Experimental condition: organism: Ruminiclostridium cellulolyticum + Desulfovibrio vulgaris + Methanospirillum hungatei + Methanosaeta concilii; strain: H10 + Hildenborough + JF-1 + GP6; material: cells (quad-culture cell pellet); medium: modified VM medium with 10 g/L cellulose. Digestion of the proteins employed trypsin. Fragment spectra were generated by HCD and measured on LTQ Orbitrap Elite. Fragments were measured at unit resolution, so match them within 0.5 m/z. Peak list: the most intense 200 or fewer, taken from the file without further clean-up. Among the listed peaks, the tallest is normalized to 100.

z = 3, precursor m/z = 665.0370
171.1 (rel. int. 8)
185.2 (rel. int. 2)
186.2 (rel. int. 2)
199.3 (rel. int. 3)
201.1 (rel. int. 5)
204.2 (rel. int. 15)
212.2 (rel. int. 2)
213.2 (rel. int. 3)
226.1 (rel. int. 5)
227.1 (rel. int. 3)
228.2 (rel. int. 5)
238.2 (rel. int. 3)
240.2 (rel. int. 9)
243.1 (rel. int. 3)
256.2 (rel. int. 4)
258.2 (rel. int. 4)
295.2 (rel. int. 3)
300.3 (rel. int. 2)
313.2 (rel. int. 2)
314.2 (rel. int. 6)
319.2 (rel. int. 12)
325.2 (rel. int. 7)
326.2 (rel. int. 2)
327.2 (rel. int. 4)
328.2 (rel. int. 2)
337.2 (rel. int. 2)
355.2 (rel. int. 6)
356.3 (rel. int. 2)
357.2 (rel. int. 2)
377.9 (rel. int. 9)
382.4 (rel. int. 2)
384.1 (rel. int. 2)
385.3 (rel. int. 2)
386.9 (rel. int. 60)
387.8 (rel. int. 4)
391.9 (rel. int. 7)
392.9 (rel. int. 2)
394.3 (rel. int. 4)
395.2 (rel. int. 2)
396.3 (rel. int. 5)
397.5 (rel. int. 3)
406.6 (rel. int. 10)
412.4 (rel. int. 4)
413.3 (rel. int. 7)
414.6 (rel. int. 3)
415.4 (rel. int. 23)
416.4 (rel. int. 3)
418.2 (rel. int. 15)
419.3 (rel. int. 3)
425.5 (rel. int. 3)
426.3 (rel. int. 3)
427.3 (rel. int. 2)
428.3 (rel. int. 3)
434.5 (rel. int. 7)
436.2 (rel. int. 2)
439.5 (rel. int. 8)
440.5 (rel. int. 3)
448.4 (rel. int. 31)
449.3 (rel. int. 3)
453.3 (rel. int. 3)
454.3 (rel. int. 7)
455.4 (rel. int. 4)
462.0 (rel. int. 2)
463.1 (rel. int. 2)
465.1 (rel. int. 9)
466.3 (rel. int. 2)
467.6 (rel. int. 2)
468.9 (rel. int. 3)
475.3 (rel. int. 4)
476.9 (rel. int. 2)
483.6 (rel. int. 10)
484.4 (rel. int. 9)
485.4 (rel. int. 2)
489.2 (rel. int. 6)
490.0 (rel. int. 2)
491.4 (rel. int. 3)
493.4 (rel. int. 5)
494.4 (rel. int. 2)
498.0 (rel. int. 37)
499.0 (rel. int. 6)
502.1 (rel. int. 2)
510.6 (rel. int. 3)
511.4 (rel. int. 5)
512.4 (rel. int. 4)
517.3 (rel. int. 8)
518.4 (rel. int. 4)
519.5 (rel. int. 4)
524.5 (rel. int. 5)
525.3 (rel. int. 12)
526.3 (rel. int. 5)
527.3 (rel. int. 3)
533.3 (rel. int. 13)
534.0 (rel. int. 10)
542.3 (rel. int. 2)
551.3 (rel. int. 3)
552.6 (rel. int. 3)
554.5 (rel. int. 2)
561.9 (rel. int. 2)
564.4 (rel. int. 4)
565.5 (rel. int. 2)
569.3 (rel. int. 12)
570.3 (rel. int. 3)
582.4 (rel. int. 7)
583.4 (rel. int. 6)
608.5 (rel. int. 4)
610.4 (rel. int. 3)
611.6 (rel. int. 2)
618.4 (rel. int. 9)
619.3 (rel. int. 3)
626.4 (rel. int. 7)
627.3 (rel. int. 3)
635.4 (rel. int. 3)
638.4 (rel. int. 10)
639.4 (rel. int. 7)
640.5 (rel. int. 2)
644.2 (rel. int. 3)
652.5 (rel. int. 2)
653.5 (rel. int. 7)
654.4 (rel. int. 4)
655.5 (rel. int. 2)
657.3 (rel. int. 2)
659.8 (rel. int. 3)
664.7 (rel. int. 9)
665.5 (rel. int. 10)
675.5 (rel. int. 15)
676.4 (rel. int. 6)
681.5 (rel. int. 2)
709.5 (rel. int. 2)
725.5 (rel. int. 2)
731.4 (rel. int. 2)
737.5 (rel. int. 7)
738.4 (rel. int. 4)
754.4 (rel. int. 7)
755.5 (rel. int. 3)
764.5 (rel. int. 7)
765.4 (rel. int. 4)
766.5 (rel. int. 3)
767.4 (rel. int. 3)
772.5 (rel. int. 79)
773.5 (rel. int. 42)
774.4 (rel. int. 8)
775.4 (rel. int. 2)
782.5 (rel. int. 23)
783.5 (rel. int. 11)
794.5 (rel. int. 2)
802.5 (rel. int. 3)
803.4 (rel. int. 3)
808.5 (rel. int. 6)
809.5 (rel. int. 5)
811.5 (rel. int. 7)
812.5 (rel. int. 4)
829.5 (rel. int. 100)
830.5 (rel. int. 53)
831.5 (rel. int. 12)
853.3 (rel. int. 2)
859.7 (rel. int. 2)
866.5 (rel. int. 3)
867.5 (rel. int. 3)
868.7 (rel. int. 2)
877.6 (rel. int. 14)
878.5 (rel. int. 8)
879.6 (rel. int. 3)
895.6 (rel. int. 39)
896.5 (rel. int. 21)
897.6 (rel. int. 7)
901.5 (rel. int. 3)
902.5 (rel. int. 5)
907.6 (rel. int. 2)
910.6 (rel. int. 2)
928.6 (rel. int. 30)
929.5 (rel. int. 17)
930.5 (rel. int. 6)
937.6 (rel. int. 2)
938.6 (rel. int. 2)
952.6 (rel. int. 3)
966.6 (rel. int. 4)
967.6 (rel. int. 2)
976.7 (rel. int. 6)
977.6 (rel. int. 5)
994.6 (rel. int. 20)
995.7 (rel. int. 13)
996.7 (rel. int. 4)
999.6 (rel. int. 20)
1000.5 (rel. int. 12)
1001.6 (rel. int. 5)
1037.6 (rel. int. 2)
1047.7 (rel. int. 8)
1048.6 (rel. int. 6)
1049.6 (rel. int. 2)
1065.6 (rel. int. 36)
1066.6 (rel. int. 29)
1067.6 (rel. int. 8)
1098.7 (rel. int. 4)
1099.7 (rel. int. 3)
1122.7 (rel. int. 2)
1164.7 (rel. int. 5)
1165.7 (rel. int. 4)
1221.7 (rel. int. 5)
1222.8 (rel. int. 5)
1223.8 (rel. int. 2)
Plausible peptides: {"EKPQVAEIVAVGPGTVVDGK": "near certain"}
Mods: none
Formula: C88H149N23O29
Monoisotopic mass: 1992.0892 Da
Mass error: +0.0 ppm
Backbone bonds with an ion: 16 of 19
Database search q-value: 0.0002
Source protein: Co-chaperonin GroES (groES, B8I5V9)
Species: Ruminiclostridium cellulolyticum
Marked peaks:
204.2  y2
319.2  y3
418.2  y4
517.3  y5
618.4  y6
675.5  y7
772.5  y8
386.9  y8^2
829.5  y9
415.4  y9^2
928.6  y10
465.1  y10^2
999.6  y11
1098.7  y12
258.2  b2
355.2  b3
582.4  b5
653.5  b6
782.5  b7
448.4  b8^2
994.6  b9
498.0  b9^2
1065.6  b10
533.3  b10^2
1164.7  b11
1221.7  b12
240.2  b2-H2O
877.6  b8-H2O
895.6  b8 or b18^2
356.3  b3 13C
419.3  y4 13C
518.4  y5 13C
619.3  y6 13C
654.4  b6 13C
676.4  y7 13C
773.5  y8 13C
783.5  b7 13C
830.5  y9 13C
929.5  y10 13C
995.7  b9 13C
1000.5  y11 13C
1066.6  b10 13C
1099.7  y12 13C
1165.7  b11 13C